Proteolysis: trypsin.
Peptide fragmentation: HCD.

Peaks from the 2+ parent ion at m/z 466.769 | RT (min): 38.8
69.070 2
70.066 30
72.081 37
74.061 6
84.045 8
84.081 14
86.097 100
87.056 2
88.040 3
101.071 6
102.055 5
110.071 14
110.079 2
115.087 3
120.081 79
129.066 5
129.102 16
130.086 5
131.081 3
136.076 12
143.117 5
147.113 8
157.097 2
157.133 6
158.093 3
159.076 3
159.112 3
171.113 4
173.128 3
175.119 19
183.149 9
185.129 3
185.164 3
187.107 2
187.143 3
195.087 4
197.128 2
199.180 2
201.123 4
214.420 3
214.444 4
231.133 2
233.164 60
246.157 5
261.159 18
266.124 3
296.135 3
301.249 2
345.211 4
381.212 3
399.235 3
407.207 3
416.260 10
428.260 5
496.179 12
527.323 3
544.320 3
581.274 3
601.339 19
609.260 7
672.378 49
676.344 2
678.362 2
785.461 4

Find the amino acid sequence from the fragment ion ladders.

Precursor: m/z 466.769; charge: 2+; neutral mass: 931.523 Da.

y ladder, starting at 19.018 for water plus a proton, read from the C-terminus:
y1 175.119: +156.101 = R
y2 246.157: +71.038 = A
y4 416.260: +170.103 = maybe A + V, or G + L/I; order not shown
y5 544.320: +128.060 = Q
y6 601.339: +57.019 = G
y7 672.378: +71.039 = A
y8 785.461: +113.083 = L/I
Interval from the last y ion to the full peptide (MH+): 147.07 = F

The steps fix FLAGQ[gap 170.103]AR, where a mass stands for residues that they leave open. Each L may be isoleucine.

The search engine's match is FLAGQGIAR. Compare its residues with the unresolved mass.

- GI: calculated 170.106, observed 170.103
Whole peptide: calculated 931.524 Da, measured 931.523.

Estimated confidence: 99%
Peak assignments:
ion	m/z
imm Q-NH3	84.045
imm L/I	86.097
imm Q	101.071
imm F	120.081
internal AG	129.066
internal GI-CO	143.117
internal LA-CO	157.133
y1-NH3	158.093
internal GI	171.113
y1	175.119
internal LA	185.129
a2	233.164
y2	246.157
b2	261.159
y4-NH3	399.235
y4	416.260
y5	544.320
y6	601.339
y7	672.378
y8	785.461
Probably co-isolated: HQDDIITGHFSK (3+, m/z 466.56): y1 147.113, b2 266.124, y3 381.212, b4 496.179, b5 609.260, y6 676.344